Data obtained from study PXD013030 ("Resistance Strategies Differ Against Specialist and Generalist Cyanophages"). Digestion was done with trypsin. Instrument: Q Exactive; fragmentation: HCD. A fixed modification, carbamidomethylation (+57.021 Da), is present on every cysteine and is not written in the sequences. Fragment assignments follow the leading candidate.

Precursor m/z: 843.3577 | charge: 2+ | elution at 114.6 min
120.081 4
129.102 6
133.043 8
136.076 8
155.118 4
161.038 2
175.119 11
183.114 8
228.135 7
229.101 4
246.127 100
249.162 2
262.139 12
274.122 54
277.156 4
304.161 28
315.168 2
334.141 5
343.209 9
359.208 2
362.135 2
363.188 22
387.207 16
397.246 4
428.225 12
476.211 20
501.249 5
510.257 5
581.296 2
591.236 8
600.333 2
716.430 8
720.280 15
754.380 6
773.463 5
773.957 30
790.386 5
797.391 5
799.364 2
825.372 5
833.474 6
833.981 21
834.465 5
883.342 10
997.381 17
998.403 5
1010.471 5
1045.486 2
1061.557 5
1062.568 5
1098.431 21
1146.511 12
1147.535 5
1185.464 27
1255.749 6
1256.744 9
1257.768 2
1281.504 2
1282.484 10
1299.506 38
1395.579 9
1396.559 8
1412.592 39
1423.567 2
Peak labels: 175.12 (y1), 304.16 (y2), 476.21 (y4), 591.24 (y5), 720.28 (y6), 883.34 (y7), 997.38 (y8), 1098.43 (y9), 1185.46 (y10), 1299.51 (y11), 1412.59 (y12), 274.12 (b2), 387.21 (b3), 501.25 (b4), 1281.50 (y11-18), 1282.48 (y11-17), 133.04 (a1), 246.13 (a2), 359.21 (a3), 228.14 (internal LN), 315.17 (internal LNS), 136.08 (immonium Y)
Proposed peptide: CILNSTNYEDGDER, 99%
Formula: C67H104N20O29S; Precursor mass error: +0.6 ppm; Cleavages seen: 11 of 13; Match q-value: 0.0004; Precursor neutral mass: 1684.701 Da; Residues the ladder does not order: C1-I2, G11-D12